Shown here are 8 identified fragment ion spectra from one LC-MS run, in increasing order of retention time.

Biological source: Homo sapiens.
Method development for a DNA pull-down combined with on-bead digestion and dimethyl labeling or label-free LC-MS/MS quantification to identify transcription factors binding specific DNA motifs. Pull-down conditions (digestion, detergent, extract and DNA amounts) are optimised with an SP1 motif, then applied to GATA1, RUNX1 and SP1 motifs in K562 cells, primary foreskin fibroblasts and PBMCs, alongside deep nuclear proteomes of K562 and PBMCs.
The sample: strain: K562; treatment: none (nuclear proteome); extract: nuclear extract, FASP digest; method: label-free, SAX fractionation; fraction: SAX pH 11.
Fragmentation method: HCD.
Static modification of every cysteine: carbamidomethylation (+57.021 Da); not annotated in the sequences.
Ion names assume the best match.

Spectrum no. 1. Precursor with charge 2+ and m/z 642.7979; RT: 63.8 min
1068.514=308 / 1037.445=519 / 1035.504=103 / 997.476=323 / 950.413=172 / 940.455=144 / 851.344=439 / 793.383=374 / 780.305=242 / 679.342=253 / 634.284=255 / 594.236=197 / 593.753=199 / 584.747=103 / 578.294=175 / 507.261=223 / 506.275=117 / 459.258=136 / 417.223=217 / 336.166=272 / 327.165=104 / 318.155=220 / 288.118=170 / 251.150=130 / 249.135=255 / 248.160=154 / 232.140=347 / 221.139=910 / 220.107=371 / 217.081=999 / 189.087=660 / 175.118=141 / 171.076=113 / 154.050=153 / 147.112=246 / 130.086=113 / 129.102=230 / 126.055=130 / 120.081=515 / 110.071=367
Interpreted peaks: y(1) (147.112) | y(2) (248.160) | y(4) (507.261) | y(5) (578.294) | y(6) (679.342) | y(7) (793.383) | y(8) (940.455) | y(9) (997.476) | y(10) (1068.514) | b(2) (217.081) | b(3) (288.118) | y(1)-18 (129.102) | y(1)-17 (130.086) | a(2) (189.087) | p-17^2 (634.284) | immonium F (120.081)
Top hit: SEAGFNTACVTK
Confidence: 0.99
Modifications: only the fixed ones
Residues the ladder does not order: S1-E2, C9-V10

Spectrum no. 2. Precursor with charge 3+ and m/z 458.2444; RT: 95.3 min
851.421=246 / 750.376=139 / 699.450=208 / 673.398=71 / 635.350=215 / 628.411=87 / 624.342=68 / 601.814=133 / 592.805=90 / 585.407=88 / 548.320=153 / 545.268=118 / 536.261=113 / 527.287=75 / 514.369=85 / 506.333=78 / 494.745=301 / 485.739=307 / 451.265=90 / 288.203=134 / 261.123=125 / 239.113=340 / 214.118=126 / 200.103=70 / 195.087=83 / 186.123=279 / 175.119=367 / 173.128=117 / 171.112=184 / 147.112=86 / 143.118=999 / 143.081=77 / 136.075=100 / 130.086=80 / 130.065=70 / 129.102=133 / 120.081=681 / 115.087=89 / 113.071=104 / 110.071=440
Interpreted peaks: y(1) (175.119) | y(2) (288.203) | y(3) (451.265) | y(4) (548.320) | y(5) (635.350) | y(6) (750.376) | y(7) (851.421) | y(8)^2 (494.745) | y(9)^2 (545.268) | y(10)^2 (601.814) | b(2) (171.112) | y(8)-18^2 (485.739) | y(9)-18^2 (536.261) | y(10)-18^2 (592.805) | a(2) (143.118) | internal TH (239.113) | internal PY (261.123) | immonium H (110.071) | immonium Y (136.075)
Top hit: GLITHTDSPYIR
Confidence: 0.99
Modifications: none
Residues the ladder does not order: G1-L2

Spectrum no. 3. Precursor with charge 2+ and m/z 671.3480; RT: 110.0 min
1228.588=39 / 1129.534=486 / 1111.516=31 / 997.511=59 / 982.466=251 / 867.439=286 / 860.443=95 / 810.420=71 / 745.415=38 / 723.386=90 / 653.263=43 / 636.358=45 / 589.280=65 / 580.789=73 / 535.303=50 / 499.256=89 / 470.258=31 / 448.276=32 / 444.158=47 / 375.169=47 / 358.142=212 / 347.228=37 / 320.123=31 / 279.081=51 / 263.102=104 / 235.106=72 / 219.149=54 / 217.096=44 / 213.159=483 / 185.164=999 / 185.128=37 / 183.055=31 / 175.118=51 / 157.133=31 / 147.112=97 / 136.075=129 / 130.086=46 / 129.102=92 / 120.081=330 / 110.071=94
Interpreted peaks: y(1) (147.112) | y(3) (347.228) | y(4) (448.276) | y(5) (535.303) | y(6) (636.358) | y(7) (723.386) | y(8) (810.420) | y(9) (867.439) | y(10) (982.466) | y(11) (1129.534) | b(2) (213.159) | y(1)-18 (129.102) | y(1)-17 (130.086) | y(11)-18 (1111.516) | a(2) (185.164) | internal FD-28 (235.106) | internal FD (263.102) | internal FDG (320.123) | immonium F (120.081)
Top hit: IVFDGSSTSTSIK
Confidence: 0.99
Modifications: none
Residues the ladder does not order: I1-V2, S11-I12

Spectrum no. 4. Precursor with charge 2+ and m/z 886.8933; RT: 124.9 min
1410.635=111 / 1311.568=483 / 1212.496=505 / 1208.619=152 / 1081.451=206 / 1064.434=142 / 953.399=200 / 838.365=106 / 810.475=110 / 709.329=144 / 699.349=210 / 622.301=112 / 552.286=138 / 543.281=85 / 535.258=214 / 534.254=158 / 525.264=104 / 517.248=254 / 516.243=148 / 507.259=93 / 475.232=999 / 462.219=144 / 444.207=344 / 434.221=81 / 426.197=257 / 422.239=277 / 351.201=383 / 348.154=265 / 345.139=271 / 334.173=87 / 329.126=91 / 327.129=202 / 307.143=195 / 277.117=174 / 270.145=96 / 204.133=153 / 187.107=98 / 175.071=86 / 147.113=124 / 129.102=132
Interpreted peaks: y(1) (147.113) | y(2) (307.143) | y(4) (475.232) | y(5) (622.301) | y(6) (709.329) | y(7) (838.365) | y(8) (953.399) | y(9) (1081.451) | y(10) (1212.496) | y(11) (1311.568) | y(12) (1410.635) | b(2) (175.071) | b(5) (462.219) | y(1)-18 (129.102) | y(9)-17 (1064.434) | b(4)-18 (345.139) | b(5)-18 (444.207) | b(6)-18 (543.281) | a(5) (434.221) | internal PAC (329.126)
Top hit: SSSTVVMQDESFPACK
Confidence: 0.99
Modifications: only the fixed ones
Residues the ladder does not order: S3-T4, P13-A14

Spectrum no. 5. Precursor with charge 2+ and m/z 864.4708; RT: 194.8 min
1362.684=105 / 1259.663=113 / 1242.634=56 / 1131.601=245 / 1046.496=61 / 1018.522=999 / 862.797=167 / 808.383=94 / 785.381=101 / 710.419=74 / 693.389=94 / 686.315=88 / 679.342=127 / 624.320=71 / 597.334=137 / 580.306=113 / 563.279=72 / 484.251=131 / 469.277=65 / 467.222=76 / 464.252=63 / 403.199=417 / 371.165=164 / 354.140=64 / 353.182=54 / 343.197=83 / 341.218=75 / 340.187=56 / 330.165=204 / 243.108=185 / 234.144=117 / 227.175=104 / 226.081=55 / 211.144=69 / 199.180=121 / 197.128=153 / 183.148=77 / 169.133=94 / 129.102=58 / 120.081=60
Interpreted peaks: y(2) (234.144) | y(4) (464.252) | y(6) (679.342) | y(7) (808.383) | y(9) (1018.522) | y(10) (1131.601) | y(11) (1259.663) | b(2) (227.175) | b(3) (341.218) | b(4) (469.277) | b(5) (597.334) | b(6) (710.419) | y(1)-18 (129.102) | y(11)-17 (1242.634) | b(5)-17 (580.306) | b(6)-17 (693.389) | a(2) (199.180) | internal LP-28 (183.148) | internal LP (211.144) | internal NQ (243.108) | internal IES (330.165) | internal PIE (340.187) | internal NQQ (371.165) | internal LNQQ (484.251) | internal PIESQM (686.315)
Top hit: LLNQQLPIESQMVSK
Confidence: 0.99
Modifications: none
Residues the ladder does not order: P7-I8, S10-Q11, M12-V13, S14-K15

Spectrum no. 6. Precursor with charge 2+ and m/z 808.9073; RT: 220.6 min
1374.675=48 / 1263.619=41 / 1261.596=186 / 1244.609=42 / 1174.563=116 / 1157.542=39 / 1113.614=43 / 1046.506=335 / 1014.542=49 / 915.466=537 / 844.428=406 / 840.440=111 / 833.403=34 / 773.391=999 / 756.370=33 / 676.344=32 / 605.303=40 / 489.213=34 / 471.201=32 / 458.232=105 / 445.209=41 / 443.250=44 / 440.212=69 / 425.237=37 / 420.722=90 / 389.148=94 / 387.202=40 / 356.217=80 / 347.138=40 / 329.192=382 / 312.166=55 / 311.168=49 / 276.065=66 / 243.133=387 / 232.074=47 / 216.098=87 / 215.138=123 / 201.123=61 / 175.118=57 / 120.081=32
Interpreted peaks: y(1) (175.118) | y(3) (329.192) | y(4) (458.232) | y(5) (605.303) | y(6) (676.344) | y(7)^2 (387.202) | y(9) (915.466) | y(10) (1046.506) | y(11) (1174.563) | y(12) (1261.596) | y(13) (1374.675) | b(2) (243.133) | b(3) (356.217) | b(4) (443.250) | b(7) (773.391) | b(8) (844.428) | y(3)-17 (312.166) | y(11)-17 (1157.542) | b(4)-18 (425.237) | a(2) (215.138) | internal LS (201.123) | internal SQ (216.098) | internal AAPA (311.168) | internal SQM (347.138) | internal PAFE (445.209) | immonium F (120.081)
Top hit: LELSQMAAPAFEPGR
Confidence: 0.99
Modifications: none
Residues the ladder does not order: L1-E2, P13-G14

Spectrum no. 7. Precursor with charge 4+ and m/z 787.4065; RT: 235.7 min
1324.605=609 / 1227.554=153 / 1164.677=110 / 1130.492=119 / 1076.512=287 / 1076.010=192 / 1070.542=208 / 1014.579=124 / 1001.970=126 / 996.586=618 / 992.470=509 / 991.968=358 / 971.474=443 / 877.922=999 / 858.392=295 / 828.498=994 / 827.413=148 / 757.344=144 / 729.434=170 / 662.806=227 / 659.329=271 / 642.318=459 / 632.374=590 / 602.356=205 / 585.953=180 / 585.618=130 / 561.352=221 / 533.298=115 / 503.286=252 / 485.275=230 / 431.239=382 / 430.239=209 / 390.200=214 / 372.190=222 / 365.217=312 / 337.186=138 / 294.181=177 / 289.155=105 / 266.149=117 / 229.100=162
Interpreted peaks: y(10) (1130.492) | y(11) (1227.554) | y(12) (1324.605) | y(12)^2 (662.806) | y(16)^2 (877.922) | y(16)^3 (585.618) | y(18)^2 (991.968) | y(20)^2 (1076.010) | b(4) (365.217) | b(7) (632.374) | b(8) (729.434) | b(9) (828.498) | b(11) (996.586) | b(13) (1164.677) | internal PM (229.100) | internal PAP (266.149) | internal PPV (294.181) | internal PAPA (337.186) | internal PPVH (431.239) | internal PMPPVH (659.329) | y(16)^3 13C (585.953) | y(18)^2 13C (992.470) | y(20)^2 13C (1076.512)
Top hit: VPAPPVAPVPAPAPMPPVHPPPPMEDEPTSK
Confidence: 0.90
Modifications: none
Residues the ladder does not order: V1-P4, P5-A7, P10-A11, P12-A13, P14-M15, P16-H19, P22-K31

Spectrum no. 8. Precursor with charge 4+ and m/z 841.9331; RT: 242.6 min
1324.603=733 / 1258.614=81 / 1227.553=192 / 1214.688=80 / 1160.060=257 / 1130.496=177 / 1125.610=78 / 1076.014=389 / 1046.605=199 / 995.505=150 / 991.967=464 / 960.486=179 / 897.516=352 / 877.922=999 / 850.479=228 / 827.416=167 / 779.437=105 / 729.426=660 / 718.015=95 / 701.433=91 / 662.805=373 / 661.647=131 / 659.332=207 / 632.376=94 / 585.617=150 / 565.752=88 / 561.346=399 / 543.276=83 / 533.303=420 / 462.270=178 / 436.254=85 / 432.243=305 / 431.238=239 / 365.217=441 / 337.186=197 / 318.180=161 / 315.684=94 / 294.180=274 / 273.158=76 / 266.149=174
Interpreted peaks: y(4) (432.243) | y(10) (1130.496) | y(10)^2 (565.752) | y(11) (1227.553) | y(12) (1324.603) | y(12)^2 (662.805) | y(16)^2 (877.922) | y(16)^3 (585.617) | y(18)^2 (991.967) | y(18)^3 (661.647) | y(20)^2 (1076.014) | y(22)^2 (1160.060) | y(28)^3 (960.486) | b(3) (318.180) | b(8) (779.437) | b(9) (850.479) | b(11) (1046.605) | b(13) (1214.688) | y(5)-18 (543.276) | internal PAP (266.149) | internal PPV (294.180) | internal PAPA (337.186) | internal VPAP (365.217) | internal PPVH (431.238) | internal PAPPV (462.270) | internal PAPPVA (533.303) | internal PMPPVH (659.332)
Top hit: AFVPAPPVAPVPAPAPMPPVHPPPPMEDEPTSK
Confidence: 0.90
Modifications: none
Residues the ladder does not order: A1-V3, P4-A5, P6-V8, P10-V11, P12-A13, P14-A15, P16-M17, P18-H21, P24-E29, P30-K33